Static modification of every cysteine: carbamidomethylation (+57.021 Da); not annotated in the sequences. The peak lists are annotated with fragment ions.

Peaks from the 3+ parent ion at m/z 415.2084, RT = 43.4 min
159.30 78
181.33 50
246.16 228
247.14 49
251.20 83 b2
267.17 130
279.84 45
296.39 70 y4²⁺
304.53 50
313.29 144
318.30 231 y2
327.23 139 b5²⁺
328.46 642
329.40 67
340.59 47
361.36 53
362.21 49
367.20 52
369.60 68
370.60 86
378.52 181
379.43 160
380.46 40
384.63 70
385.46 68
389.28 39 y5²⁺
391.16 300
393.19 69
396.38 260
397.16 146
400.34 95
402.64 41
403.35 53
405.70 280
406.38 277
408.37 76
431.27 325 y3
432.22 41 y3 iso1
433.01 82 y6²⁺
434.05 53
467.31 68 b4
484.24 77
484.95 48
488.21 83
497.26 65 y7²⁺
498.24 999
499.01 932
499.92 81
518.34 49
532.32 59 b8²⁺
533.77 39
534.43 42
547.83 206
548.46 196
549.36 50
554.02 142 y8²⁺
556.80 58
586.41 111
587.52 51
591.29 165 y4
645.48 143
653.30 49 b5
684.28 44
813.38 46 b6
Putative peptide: HLESWCIHR(+6) [99%]
Mods: a heavy SILAC label on R9
Chemical formula: C48[13C]6H80N18O14S
Calculated monoisotopic mass: 1242.6023 Da
Share of listed intensity explained: 18%
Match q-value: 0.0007

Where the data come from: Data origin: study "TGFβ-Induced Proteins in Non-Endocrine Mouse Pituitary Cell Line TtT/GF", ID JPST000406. The specimen is from Mus musculus. The sample: strain: TtT/GF; material: cultured cells; silac mix: vehicle (light) and TGFβ (heavy); fraction: fraction 15. Proteins were cut into peptides with trypsin. MS used: LTQ Orbitrap. Low-resolution MS/MS; allow 0.5 m/z on fragment masses.